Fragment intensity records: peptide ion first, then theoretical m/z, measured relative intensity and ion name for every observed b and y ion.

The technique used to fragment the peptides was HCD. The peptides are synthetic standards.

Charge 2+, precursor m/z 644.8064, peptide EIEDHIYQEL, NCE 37
132.102 75 y1
243.134 100 b2
261.145 4 y2
372.177 4 b3
579.259 11 b9(2+)
624.262 71 b5
737.346 51 b6
900.410 28 b7
917.436 6 y7

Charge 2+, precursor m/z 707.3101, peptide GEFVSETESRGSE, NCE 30
148.060 5 y1
187.071 18 b2
334.140 49 b3
433.208 6 b4
491.210 2 y9(2+)
520.240 2 b5
535.247 12 y5
614.278 2 y11(2+)
664.290 11 y6
765.337 27 y7
894.380 21 y8
981.412 100 y9
1080.480 19 y10
1122.506 4 b10
1227.549 5 y11

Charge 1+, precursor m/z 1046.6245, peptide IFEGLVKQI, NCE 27
260.160 19 y2
261.160 9 b2
388.255 86 y3
390.202 6 b3
447.224 46 b4
487.324 36 y4
560.308 62 b5
657.429 19 y6
659.376 52 b6
786.472 10 y7
787.471 22 b7
915.530 100 b8
933.540 14 y8